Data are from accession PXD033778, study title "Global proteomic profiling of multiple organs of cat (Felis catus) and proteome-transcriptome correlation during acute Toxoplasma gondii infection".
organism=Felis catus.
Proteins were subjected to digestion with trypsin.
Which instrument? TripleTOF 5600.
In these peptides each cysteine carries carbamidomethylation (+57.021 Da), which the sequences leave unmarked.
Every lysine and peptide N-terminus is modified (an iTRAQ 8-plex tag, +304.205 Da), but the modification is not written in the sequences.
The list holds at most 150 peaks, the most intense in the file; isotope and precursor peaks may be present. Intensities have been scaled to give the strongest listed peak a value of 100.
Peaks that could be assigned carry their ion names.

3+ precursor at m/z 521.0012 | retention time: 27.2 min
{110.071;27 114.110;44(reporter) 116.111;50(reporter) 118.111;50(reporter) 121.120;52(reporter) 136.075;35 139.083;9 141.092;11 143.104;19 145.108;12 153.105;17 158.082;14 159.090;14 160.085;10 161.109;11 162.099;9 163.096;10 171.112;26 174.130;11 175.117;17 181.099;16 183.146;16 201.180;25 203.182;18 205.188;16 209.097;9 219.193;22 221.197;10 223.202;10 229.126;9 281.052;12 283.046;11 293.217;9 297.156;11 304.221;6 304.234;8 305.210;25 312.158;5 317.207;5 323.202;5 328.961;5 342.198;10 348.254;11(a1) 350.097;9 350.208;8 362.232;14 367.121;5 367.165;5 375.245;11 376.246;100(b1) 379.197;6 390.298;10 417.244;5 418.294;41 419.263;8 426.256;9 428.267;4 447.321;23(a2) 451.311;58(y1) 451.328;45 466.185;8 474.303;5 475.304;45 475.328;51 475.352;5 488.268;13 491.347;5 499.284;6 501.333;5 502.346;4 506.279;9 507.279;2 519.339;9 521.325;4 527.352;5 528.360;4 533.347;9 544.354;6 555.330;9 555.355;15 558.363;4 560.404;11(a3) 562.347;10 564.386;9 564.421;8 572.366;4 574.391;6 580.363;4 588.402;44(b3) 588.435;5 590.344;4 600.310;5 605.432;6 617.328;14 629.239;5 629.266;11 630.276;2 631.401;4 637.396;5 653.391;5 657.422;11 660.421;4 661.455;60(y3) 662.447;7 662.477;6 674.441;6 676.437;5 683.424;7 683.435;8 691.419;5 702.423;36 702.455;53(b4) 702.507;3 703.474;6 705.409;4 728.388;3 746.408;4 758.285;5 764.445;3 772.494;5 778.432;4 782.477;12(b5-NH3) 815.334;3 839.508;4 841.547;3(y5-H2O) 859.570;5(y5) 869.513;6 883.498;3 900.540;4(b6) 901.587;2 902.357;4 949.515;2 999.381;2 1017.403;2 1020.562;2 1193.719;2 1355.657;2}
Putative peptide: AVLNPTPIK, fairly high, 85%; alternatively another sequence or form, very low, 15%
Elemental formula: C58[13C]14H125N17[15N]2O18; Matched intensity: 33%; Species: Felis catus; Measured neutral mass: 1559.982 Da